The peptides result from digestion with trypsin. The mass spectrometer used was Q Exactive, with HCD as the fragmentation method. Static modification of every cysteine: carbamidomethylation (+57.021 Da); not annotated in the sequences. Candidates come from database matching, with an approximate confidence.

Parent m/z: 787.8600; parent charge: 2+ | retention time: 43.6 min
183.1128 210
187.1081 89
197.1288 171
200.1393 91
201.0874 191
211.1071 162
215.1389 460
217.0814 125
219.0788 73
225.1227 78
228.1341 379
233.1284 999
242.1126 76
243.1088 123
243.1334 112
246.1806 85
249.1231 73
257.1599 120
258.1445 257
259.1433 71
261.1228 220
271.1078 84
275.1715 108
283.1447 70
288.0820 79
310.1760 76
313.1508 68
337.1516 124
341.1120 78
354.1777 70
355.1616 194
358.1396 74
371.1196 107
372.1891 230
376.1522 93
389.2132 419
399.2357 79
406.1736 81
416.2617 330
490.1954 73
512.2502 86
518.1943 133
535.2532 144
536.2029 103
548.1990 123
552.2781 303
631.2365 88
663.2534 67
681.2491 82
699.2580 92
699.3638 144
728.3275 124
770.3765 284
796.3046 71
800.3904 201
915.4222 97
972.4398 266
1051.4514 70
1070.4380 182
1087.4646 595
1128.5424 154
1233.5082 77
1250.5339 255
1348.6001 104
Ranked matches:
1) INPYN(+0.98)GDTFYNQK, 99%
Elemental formula: C71H99N17O24
Precursor mass error: +0.4 ppm
Matched intensity: 41%
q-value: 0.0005
Neutral mass: 1573.705 Da
Residues the ladder does not order: I1-N2, T8-F9, Q12-K13
Ion assignments:
* 1087.4646 = y9+
* 389.2132 = y3+
* 228.1341 = b2+
* 552.2781 = y4+
* 972.4398 = y8+
* 258.1445 = y2-NH3+
* 1250.5339 = y10+
* 372.1891 = y3-NH3+
* 800.3904 = y6+
* 1070.4380 = y9-NH3+
* 211.1071 = b2-NH3+
* 535.2532 = y4-NH3+
* 548.1990 = internal PYN(+0.98)GD
* 257.1599 = y2-H2O+
* 275.1715 = y2+
* 915.4222 = y7+
* 376.1522 = internal PYN(+0.98)
* 200.1393 = a2+
* 406.1736 = internal YNQ
* 288.0820 = internal N(+0.98)GD
* 1233.5082 = y10-NH3+
* 490.1954 = internal NPYN(+0.98)